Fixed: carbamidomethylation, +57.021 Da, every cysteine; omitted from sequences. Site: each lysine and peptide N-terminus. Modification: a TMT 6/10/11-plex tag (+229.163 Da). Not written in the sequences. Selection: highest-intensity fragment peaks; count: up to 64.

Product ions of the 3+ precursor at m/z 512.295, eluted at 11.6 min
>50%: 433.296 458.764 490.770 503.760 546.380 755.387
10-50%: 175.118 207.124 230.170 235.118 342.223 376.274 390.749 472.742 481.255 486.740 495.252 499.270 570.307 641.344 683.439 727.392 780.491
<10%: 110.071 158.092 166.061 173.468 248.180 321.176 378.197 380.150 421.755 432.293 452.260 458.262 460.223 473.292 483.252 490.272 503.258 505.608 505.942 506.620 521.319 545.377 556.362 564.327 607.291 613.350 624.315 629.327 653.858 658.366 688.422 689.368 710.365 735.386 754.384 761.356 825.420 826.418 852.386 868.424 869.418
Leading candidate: PGDAANPHIGK
Est. probability: 99%
Lower-ranked matches: none close
Modifications: only the fixed ones | Calculated monoisotopic mass: 1533.8669 Da | Explained intensity: 59% | Cleavages seen: 8 of 10 | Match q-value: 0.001 | Species: Chaetomium thermophilum | Residues whose order the peaks leave open: P1-D3
Annotation: b6 = 755.387, y3 = 546.380, y2 = 433.296, b5 = 641.344, b3-H2O = 481.255, intact tag = 230.170, b3 = 499.270, b4 = 570.307, y4 = 683.439, internal PH = 235.118, internal PH-CO = 207.124, b8^2 = 495.252, y5 = 780.491, y5^2 = 390.749, y4^2 = 342.223, b8-NH3^2 = 486.740, a6 = 727.392, y1 = 376.274, immonium H = 110.071, p-NH3^3 = 506.620, a5 = 613.350

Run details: Sample organism: Thermochaetoides thermophila. Conditions of this sample: strain: CGMCC 3.17990; material: mycelium; medium: CCM medium; time: 3 days growth; temperature: 30, 50 and 55 °C mixed in one TMT set; fraction: 1. Enzyme: trypsin. Mass spectrometer Q Exactive Plus, fragmentation HCD.